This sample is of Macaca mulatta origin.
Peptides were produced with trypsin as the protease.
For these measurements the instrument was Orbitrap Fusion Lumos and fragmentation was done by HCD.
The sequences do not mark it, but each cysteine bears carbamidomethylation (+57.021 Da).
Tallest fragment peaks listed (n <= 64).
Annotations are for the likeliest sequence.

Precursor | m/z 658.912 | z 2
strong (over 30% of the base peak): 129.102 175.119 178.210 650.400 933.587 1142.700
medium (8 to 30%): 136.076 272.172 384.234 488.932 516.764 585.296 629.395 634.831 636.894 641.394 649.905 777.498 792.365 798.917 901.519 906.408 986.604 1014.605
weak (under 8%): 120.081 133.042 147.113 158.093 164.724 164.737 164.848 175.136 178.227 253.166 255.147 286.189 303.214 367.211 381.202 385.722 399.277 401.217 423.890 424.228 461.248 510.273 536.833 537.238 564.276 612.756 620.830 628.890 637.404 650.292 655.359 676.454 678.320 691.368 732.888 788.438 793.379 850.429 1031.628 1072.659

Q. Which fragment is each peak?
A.
ion	m/z
y1	175.119
y2	303.214
y5	676.454
y6	777.498
y8	933.587
b4	384.234
b8	788.438
b9	901.519
b10	1014.605
b11	1142.700
y1-NH3	158.093
y2-NH3	286.189
y3-NH3	399.277
y9-NH3	1072.659
y9-NH3++	536.833
b4-NH3	367.211
b5-NH3	424.228
b8-H2O++	385.722
parent-H2O++	649.905
parent-NH3++	650.400
imm(F)	120.081

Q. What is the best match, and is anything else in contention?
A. GGLRGVTFLLKR [0.99]

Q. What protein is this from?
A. Alpha-1-B glycoprotein (A1BG, F7FJQ0), residues 189 to 200; it is shared, with other genes numbering 1.

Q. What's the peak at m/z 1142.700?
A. The signal at m/z 1142.700 corresponds to b11, namely the first 11 residues (GGLRGVTFLLK), charge 1+.

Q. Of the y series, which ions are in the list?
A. y1, y2, y5, y6 and y8.

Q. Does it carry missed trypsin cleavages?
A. The sequence shows 2: after R4 and K11.